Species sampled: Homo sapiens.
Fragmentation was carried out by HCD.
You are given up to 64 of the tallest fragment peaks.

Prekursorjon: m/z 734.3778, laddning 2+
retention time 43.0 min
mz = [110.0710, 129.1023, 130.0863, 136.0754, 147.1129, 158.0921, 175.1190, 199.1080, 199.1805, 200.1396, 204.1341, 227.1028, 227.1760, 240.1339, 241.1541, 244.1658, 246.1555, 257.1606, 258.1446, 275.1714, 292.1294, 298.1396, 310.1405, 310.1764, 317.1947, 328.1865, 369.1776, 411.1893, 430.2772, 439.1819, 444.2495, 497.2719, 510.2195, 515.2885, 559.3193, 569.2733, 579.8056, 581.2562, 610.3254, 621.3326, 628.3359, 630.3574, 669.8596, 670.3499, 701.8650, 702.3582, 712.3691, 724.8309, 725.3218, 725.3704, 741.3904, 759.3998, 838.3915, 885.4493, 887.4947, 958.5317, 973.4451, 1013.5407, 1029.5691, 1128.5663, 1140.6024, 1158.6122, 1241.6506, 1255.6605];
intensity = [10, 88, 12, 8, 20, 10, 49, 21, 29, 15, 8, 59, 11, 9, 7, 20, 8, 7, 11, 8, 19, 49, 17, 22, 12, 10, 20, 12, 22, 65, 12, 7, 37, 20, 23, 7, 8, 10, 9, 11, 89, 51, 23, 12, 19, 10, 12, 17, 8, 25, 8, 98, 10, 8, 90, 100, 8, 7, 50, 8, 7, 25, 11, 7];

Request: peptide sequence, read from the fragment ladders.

The precursor has m/z 734.3778 and charge 2+, which gives a neutral mass of 1466.741 Da.

Series: y; read from: C-terminus; start: water plus a proton (19.018):
y1 175.1190: +156.1012 = R
y2 246.1555: +71.0365 = A
y3 317.1947: +71.0392 = A
y4 430.2772: +113.0825 = L/I
y5 559.3193: +129.0421 = E
y6 630.3574: +71.0381 = A
y7 759.3998: +129.0424 = E
y8 887.4947: +128.0949 = K
y9 958.5317: +71.0370 = A
y10 1029.5691: +71.0374 = A
y11 1158.6122: +129.0431 = E
y12 1255.6605: +97.0483 = P
Intact peptide (MH+) less the final y ion: 212.09 = a mass that would fit D + P

b ladder, read from the N-terminal end, beginning with a proton (1.007):
b(n) 310.1405: +309.1332 = a gap, not read here
b(n) 439.1819: +129.0414 = E
b(n) 510.2195: +71.0376 = A
b(n) 581.2562: +71.0367 = A
b(n) 838.3915: +257.1353 = a mass that would fit A + W, or E + K, or R + T

That gives (212.09 Da)PEAAKEAELAAR; these steps do not settle the rest. L = Leu or Ile.

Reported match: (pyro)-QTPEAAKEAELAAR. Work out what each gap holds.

(pyro)-QT accounts for the 212.09 gap (calc. 212.080).
Peptide mass: 1466.737 Da (calculated).

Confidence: 99%
Fragment ions: y(1)-NH3 = 158.0921, y(1) = 175.1190, internal TP = 199.1080, internal AK = 200.1396, internal PE = 227.1028, internal KE-H2O = 240.1339, y(2) = 246.1555, internal KE = 258.1446, b(3)-H2O = 292.1294, internal PEA = 298.1396, b(3) = 310.1405, y(3) = 317.1947, internal PEAA = 369.1776, b(8)-NH3 2+ = 411.1893, y(4) = 430.2772, b(4) = 439.1819, y(8) 2+ = 444.2495, internal PEAAK = 497.2719, b(5) = 510.2195, y(10) 2+ = 515.2885, y(5) = 559.3193, y(11) 2+ = 579.8056, b(6) = 581.2562, y(12) 2+ = 628.3359, y(6) = 630.3574, y(13)-H2O 2+ = 669.8596, y(13)-NH3 2+ = 670.3499, prec-H2O 2+ = 725.3704, y(7)-H2O = 741.3904, y(7) = 759.3998, b(8) = 838.3915, y(8) = 887.4947, y(9) = 958.5317, y(10) = 1029.5691, y(11)-H2O = 1140.6024, y(11) = 1158.6122, y(12) = 1255.6605